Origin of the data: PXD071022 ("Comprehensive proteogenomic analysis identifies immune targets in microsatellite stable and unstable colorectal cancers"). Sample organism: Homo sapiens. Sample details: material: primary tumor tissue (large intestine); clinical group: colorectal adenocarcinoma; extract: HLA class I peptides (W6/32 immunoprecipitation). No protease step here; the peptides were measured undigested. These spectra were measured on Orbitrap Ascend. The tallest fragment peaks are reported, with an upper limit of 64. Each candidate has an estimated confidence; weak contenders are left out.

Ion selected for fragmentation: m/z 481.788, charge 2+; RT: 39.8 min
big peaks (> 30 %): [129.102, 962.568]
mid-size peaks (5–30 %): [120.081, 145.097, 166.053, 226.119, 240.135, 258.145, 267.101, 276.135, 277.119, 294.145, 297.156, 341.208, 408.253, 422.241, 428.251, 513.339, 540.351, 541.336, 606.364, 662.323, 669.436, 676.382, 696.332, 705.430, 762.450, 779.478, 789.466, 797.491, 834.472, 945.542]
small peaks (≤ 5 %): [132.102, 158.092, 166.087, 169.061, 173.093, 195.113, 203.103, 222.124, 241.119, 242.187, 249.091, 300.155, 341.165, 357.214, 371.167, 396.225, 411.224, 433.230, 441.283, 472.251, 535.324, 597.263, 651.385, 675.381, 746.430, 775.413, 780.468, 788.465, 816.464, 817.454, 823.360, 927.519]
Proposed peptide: KEVAIKQF
Reliability: secure, 99%
PTMs: none | Chemical formula: C45H75N11O12 | Calculated monoisotopic mass: 961.5597 Da | Matched intensity: 55% | Bonds covered: 7 of 7 | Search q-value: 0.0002 | From protein: Atlastin-2 (ATL2, Q8NHH9) | Measured neutral mass: 961.561 Da | Order taken from the database: none
Fragment ions: 166.09 y1, 294.15 y2, 422.24 y3, 535.32 y4, 606.36 y5, 705.43 y6, 834.47 y7, 258.15 b2, 357.21 b3, 428.25 b4, 541.34 b5, 669.44 b6, 797.49 b7, 276.14 y2-H2O, 277.12 y2-NH3, 816.46 y7-H2O, 817.45 y7-NH3, 240.14 b2-H2O, 241.12 b2-NH3, 411.22 b4-NH3, 779.48 b7-H2O, 780.47 b7-NH3, 513.34 a5, 962.57 precursor, 300.16 internal-EVA, 441.28 internal-AIKQ, 120.08 immonium F